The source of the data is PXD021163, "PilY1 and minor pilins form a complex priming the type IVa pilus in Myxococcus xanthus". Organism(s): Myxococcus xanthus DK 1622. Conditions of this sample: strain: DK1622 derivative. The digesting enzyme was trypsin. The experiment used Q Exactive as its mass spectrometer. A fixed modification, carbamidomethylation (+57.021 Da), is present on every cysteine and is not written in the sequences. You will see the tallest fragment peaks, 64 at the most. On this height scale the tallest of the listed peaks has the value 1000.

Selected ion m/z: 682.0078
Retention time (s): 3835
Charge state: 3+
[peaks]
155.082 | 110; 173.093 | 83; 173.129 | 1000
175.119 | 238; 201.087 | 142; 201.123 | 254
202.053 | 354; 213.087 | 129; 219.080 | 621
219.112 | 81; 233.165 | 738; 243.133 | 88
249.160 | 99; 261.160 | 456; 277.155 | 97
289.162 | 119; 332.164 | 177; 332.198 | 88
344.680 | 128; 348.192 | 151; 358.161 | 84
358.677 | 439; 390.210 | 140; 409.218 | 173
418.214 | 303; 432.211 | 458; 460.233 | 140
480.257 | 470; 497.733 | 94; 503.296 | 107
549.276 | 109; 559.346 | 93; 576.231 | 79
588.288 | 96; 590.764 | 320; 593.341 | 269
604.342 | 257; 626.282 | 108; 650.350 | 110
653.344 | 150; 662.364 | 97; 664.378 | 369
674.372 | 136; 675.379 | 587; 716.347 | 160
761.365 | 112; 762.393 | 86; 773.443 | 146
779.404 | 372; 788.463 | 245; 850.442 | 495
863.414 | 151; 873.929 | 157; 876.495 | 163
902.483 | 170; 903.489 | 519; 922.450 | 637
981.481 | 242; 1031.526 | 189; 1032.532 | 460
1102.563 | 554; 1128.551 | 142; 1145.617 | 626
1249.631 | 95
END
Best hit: SLPPQHQQFMADALAAYR, probability 0.99
Modified residues: none; Theoretical neutral mass: 2042.9996 Da; Error: +0.9 ppm; Matched intensity: 34%; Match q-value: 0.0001; Taxon: Myxococcus xanthus; Observed mass: 2043.002 Da
Fragment annotation:
  173.129 a(2)
  175.119 y(1)
  201.123 b(2)
  390.210 y(7)^2
  409.218 y(3)
  460.233 int. PPQH
  480.257 y(4)
  588.288 int. PPQHQ
  593.341 y(5)
  664.378 y(6)
  716.347 int. PPQHQQ
  761.365 y(13)^2
  779.404 y(7)
  850.442 y(8)
  873.929 y(15)^2
  922.450 y(16)^2
  981.481 y(9)
  1128.551 y(10)
Probably co-isolated: AM[Oxidation]LEDIATLTGGR (2+), giving b(2) 219.080, y(3) 289.162, b(3) 332.164, y(5) 503.296, b(5) 576.231, y(6) 604.342, y(7) 675.379, y(8) 788.463, y(9) 903.489, y(10) 1032.532, y(11) 1145.617